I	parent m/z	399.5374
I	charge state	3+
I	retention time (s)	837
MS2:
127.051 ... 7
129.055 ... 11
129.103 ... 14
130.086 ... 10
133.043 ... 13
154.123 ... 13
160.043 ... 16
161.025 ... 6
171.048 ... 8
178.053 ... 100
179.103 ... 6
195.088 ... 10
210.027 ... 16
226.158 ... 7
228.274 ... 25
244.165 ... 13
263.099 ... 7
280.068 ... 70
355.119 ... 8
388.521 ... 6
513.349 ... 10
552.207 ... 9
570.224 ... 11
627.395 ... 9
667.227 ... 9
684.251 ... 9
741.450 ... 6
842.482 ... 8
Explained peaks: 129.103 [y1-H2O]; 130.086 [y1-NH3]; 133.043 [a1]; 244.165 [y2]; 355.119 [b3]; 513.349 [y4]; 627.395 [y5]; 667.227 [b6-NH3]; 684.251 [b6]; 842.482 [y7]
Candidates, best first:
* C(cam)GHTNNIRPK | 0.99
Modified residues: carbamidomethylation on C1 | Molecular formula: C48H81N19O15S | Calculated mass: 1195.5880 Da | Mass error: +2.0 ppm | Bond coverage: 4 of 9

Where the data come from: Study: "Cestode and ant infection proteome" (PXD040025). The sample under study is from Temnothorax nylanderi. Proteins were digested with trypsin. For these measurements the instrument was Q Exactive HF and fragmentation was done by HCD.